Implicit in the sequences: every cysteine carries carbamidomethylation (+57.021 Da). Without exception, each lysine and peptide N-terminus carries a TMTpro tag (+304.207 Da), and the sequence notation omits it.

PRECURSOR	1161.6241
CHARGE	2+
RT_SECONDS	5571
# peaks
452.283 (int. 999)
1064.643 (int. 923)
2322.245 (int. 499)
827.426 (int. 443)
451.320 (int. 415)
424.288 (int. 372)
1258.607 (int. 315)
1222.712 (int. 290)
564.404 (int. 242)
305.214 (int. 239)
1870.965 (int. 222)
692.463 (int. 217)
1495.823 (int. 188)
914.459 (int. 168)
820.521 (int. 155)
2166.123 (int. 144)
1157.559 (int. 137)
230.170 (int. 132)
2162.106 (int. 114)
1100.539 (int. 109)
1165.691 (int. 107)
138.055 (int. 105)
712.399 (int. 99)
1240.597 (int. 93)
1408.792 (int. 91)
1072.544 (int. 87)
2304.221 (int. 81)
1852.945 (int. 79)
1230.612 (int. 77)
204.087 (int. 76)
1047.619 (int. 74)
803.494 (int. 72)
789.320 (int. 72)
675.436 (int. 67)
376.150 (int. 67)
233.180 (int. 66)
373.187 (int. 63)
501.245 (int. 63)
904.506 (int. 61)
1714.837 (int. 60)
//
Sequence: FPYDSWGTPFQQLK
ID confidence: very strong, 99%
Explained intensity: 88%; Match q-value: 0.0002; Source protein: mitogen-activated protein kinase kinase (Map2k6, A0ABK0M3C5); Location: 256-269; Observed mass: 2321.234 Da; Stretches of unproven order: P2-Y3, P9-F10
Ion assignments: {"y1": 451.32, "y2": 564.40, "y3": 692.46, "y4": 820.52, "y6": 1064.64, "y7": 1165.69, "y8": 1222.71, "y9": 1408.79, "y10": 1495.82, "y13": 1870.97, "b1": 452.28, "b3": 712.40, "b4": 827.43, "b5": 914.46, "b6": 1100.54, "b7": 1157.56, "b8": 1258.61, "y3-NH3": 675.44, "y4-NH3": 803.49, "y6-NH3": 1047.62, "y13-H2O": 1852.95, "b8-H2O": 1240.60, "a1": 424.29, "a6": 1072.54, "a8": 1230.61, "precursor": 2322.25, "int PFQ": 373.19, "int PYD": 376.15, "int PFQQ": 501.25, "whole tag": 305.21}

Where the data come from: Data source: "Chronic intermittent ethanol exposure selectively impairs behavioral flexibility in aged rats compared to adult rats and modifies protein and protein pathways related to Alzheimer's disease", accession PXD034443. The sample was sourced from Rattus norvegicus. Recorded for this sample: material: hippocampus; time: young adult (8 weeks old at start); tmt mix: ethanol gavage and water gavage rats; fraction: 16. For digestion, trypsin was used. Instrument for these spectra: Q Exactive HF.